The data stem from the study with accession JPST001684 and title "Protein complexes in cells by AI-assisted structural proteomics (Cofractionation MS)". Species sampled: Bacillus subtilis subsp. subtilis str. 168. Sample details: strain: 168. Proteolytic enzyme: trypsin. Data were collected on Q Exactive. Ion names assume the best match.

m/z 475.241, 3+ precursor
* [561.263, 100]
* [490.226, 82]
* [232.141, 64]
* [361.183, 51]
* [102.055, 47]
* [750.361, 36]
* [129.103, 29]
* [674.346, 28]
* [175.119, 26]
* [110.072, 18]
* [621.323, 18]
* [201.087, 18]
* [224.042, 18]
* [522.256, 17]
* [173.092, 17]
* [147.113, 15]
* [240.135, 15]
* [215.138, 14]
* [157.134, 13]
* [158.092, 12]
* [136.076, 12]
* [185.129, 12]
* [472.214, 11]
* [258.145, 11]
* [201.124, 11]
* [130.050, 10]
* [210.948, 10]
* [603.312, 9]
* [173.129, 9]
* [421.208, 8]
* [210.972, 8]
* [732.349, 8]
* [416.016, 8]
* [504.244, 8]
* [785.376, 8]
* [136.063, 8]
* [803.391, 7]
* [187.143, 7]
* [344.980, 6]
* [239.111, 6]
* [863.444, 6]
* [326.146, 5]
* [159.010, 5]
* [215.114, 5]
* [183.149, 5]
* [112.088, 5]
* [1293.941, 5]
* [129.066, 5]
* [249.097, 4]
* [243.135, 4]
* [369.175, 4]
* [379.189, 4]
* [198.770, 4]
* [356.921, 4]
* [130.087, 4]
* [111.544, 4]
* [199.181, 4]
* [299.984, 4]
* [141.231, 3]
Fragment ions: y1 at 175.119, y2 at 232.141, y3 at 361.183, y4 at 490.226, y5 at 561.263, y6 at 674.346, y7 at 803.391, b2 at 258.145, b3 at 421.208, b4 at 522.256, b5 at 621.323, b6 at 750.361, b7 at 863.444, y1-NH3 at 158.092, y2-NH3 at 215.114, y4-H2O at 472.214, y7-H2O at 785.376, b2-H2O at 240.135, b4-H2O at 504.244, b5-H2O at 603.312, b6-H2O at 732.349, internal LA-CO at 157.134, internal AE-CO at 173.092, internal TV-CO at 173.129, internal LA at 185.129, internal AE at 201.087, internal TV at 201.124, internal EL-CO at 215.138, internal EL at 243.135, imm E at 102.055, imm R-NH3 at 112.088, imm Y at 136.076
Candidates:
1. KEYTVELAEEGR	0.99
Modified residues: none; Monoisotopic mass: 1422.6991 Da; Matched intensity: 77%; Protein match: Mannitol-1-phosphate 5-dehydrogenase (mtlD, P42957); Organism: Bacillus subtilis; Precursor neutral mass: 1422.701 Da; Order not fixed by the main ion series: K1-E2